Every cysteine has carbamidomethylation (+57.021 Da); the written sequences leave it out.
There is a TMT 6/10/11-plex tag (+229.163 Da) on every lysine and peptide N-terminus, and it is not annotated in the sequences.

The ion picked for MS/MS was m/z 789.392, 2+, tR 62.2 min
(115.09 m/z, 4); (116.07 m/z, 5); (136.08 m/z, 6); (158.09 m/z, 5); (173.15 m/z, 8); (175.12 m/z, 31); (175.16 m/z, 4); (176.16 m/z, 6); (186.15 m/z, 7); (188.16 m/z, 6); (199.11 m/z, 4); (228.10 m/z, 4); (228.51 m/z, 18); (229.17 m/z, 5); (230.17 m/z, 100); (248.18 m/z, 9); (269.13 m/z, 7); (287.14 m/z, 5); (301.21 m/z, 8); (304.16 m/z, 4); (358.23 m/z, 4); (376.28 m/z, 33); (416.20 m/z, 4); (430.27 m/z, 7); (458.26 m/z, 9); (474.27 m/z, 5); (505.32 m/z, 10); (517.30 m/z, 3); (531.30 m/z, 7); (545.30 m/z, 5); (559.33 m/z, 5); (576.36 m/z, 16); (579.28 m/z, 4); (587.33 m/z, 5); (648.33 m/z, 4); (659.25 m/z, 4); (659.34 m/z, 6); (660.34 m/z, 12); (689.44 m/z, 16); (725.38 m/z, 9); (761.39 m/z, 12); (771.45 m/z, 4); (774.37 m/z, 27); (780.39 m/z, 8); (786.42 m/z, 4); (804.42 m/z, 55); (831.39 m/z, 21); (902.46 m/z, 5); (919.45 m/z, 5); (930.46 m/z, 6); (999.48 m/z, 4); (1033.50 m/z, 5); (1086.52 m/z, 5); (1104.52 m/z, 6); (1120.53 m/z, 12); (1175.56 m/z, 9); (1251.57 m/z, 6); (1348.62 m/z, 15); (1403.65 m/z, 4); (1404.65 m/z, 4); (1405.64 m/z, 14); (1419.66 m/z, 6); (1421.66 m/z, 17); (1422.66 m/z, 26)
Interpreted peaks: y1-NH3 158.09, y1 175.12, intact tag 230.17, y2-NH3 287.14, y2 304.16, a2 430.27, b2 458.26, y4 474.27, a3 517.30, b3 545.30, y6 648.33, b4 659.34, b5 774.37, p-H2O++ 780.39, y8-H2O 786.42, y8 804.42, b6 831.39, a7 902.46, y9 919.45, b7 930.46, b8-H2O 999.48, y10 1033.50, b9-H2O 1086.52, b9 1104.52, y11 1120.53, b10 1175.56, y12 1251.57
Proposed peptides:
#1 PMSNDGVSSAVER (secure, 99%)
Mods: only the fixed ones | Calculated mass: 1576.7718 Da | Share of listed intensity explained: 52% | Precursor neutral mass: 1576.769 Da | Residues whose order the peaks leave open: none

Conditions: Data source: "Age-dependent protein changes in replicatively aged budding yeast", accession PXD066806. Source species: Saccharomyces cerevisiae. Conditions of this sample: strain: BY4743 (diploid); material: isolated nuclei. The proteins were cleaved with trypsin. Analysis was carried out on Q Exactive.